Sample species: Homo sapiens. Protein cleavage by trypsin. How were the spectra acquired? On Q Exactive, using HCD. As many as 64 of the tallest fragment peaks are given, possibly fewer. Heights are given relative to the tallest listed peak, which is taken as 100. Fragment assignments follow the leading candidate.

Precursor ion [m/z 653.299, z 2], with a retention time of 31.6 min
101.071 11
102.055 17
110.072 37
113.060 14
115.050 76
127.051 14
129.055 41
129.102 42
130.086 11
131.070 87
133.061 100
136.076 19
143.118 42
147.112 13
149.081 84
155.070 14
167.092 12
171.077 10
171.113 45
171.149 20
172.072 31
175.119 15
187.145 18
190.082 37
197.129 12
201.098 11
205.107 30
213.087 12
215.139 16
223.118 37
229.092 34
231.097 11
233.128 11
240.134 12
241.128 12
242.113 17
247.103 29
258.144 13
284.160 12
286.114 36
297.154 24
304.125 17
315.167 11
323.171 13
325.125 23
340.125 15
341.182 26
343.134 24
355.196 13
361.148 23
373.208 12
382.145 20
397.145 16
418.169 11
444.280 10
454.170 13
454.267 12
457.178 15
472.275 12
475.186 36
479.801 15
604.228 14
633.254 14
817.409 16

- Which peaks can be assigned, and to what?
  y2 +GG 133.061 | y3 +G 190.082 | y4 +G 247.103 | y5 +G 304.125 | y6 +G 361.148 | y7 +G 418.169 | y8 +G 475.186 | y9 +E 604.228 | b2 +VA 171.113 | b3 +S 258.144 | b5 +TL 472.275 | y2-H2O 115.050 | y3-H2O 172.072 | y4-H2O 229.092 | b3-H2O 240.134 | b4-H2O 341.182 | b5-H2O 454.267 | a2 143.118 | a5 444.280 | internal ASTL 373.208 | immonium E 102.055

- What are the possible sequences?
  - VASTLTEEGGGGGGGG [high, 99%]

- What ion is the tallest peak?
  m/z: 133.061 | Ion: y2 | Description: the last 2 residues (GG), charge 1+

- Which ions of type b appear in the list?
  b2, b3 and b5.

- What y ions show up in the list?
  y2, y3, y4, y5, y6, y7, y8 and y9.